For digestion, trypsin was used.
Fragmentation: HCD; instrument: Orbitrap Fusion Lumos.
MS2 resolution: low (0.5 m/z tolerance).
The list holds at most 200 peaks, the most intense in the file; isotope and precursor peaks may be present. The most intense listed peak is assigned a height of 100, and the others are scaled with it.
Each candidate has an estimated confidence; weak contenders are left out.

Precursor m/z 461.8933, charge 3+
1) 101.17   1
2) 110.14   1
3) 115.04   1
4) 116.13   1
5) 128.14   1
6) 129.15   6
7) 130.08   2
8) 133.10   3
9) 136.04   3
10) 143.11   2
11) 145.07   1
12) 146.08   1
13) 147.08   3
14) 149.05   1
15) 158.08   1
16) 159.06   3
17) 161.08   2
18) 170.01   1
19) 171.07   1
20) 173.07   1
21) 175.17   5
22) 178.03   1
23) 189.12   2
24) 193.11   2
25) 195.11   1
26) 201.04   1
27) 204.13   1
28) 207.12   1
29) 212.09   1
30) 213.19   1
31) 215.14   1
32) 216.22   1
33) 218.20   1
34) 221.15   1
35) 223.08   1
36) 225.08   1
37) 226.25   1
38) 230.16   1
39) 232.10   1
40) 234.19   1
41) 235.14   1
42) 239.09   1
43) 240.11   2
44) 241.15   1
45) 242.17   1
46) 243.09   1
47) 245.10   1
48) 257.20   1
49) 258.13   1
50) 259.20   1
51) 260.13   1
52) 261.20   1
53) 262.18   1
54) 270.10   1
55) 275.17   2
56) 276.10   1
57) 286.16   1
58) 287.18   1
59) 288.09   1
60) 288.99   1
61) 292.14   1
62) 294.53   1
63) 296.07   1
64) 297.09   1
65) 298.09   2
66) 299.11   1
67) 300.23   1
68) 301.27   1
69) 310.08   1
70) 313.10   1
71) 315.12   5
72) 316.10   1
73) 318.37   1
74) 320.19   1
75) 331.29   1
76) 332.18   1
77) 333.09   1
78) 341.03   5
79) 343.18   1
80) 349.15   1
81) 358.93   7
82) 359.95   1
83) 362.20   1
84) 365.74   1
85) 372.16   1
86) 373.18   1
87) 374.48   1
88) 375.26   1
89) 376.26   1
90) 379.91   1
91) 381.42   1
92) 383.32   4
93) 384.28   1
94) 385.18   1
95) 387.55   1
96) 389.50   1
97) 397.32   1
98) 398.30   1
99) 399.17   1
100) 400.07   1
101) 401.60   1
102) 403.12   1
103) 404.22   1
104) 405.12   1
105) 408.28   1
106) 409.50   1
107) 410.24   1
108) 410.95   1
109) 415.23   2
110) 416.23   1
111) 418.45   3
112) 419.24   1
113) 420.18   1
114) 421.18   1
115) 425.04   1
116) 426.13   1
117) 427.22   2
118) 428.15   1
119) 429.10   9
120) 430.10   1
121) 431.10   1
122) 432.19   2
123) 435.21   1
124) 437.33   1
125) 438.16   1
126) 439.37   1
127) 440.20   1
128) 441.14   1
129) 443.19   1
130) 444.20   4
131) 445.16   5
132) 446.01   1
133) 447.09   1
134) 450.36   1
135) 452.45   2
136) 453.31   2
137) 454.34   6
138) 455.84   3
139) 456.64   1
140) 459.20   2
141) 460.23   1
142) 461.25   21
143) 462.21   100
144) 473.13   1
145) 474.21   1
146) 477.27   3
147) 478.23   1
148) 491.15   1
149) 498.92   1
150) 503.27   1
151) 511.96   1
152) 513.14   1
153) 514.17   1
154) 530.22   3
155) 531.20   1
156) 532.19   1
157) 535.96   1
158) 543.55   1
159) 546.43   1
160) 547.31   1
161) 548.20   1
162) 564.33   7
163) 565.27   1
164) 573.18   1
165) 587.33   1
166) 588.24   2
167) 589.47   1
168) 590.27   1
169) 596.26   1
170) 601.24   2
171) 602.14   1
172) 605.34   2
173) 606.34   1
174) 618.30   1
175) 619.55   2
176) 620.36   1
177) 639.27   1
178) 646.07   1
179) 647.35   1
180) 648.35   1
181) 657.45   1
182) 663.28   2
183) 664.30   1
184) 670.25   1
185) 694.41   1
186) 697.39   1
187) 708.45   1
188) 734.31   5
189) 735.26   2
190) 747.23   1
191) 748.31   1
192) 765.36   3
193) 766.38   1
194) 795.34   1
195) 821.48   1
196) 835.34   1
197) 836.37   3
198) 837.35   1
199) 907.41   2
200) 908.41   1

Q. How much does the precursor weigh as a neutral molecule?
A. Take the m/z, subtract 1.00728, multiply what remains by 3, and you get 1382.658 Da.

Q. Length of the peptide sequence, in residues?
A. Residue count: 12.

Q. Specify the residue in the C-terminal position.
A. K = lysine.

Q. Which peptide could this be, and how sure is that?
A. QQGYAAC(cam)QTTKK
Confidence: very high

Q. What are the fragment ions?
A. {"136.04": "imm. Y", "147.08": "y1", "240.11": "b2-NH3", "258.13": "y2-NH3", "275.17": "y2", "286.16": "a3", "297.09": "b3-NH3", "376.26": "y3", "383.32": "y6++", "455.84": "p-H2O+++", "477.27": "y4", "478.23": "y4 M+1", "530.22": "b5-H2O", "531.20": "b5-H2O M+1", "535.96": "y9++", "548.20": "b5", "564.33": "y10++", "587.33": "y5-H2O", "605.34": "y5", "606.34": "y5 M+1", "765.36": "y6", "766.38": "y6 M+1", "836.37": "y7", "837.35": "y7 M+1"}

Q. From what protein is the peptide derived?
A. Slit homolog 2 protein (Slit2, Q9R1B9), residues 1457 to 1468.